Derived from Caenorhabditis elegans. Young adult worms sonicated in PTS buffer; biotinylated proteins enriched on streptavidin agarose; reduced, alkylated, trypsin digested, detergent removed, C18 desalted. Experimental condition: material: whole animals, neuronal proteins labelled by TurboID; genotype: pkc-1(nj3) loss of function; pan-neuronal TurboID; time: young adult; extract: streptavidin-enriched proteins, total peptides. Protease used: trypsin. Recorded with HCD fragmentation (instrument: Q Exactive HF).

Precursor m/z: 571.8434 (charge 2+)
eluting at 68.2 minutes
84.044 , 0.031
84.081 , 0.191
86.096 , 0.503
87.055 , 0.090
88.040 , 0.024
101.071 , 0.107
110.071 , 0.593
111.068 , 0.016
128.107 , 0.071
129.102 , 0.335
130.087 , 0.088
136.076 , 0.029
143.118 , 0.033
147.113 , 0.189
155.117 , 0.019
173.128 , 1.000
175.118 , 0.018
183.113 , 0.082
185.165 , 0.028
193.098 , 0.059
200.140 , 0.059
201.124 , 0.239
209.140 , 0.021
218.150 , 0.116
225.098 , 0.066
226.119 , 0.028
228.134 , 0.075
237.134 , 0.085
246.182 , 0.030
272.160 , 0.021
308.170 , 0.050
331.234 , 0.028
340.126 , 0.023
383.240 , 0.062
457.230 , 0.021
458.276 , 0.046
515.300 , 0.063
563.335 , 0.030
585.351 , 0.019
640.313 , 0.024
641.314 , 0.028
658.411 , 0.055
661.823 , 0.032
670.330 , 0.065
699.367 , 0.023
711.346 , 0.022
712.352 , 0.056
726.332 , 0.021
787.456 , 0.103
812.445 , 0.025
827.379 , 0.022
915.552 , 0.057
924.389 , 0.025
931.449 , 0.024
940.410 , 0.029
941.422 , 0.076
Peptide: LNKEDVIIAK
Probability: 99%
Molecular formula: C51H91N13O16; Calculated monoisotopic mass: 1141.6707 Da; Species: Caenorhabditis elegans; Order not fixed by the main ion series: D5-V6
Fragment matches: 147.113 -> y1, 218.150 -> y2, 331.234 -> y3, 658.411 -> y6, 787.456 -> y7, 915.552 -> y8, 458.276 -> y8++, 515.300 -> y9++, 228.134 -> b2, 699.367 -> b6, 812.445 -> b7, 129.102 -> y1-H2O, 130.087 -> y1-NH3, 201.124 -> y2-NH3, 200.140 -> a2, 563.335 -> precursor-NH3++, 457.230 -> int. EDVI, 84.044 -> imm. E-H2O, 84.081 -> imm. K-NH3, 86.096 -> imm. L/I, 87.055 -> imm. N, 88.040 -> imm. D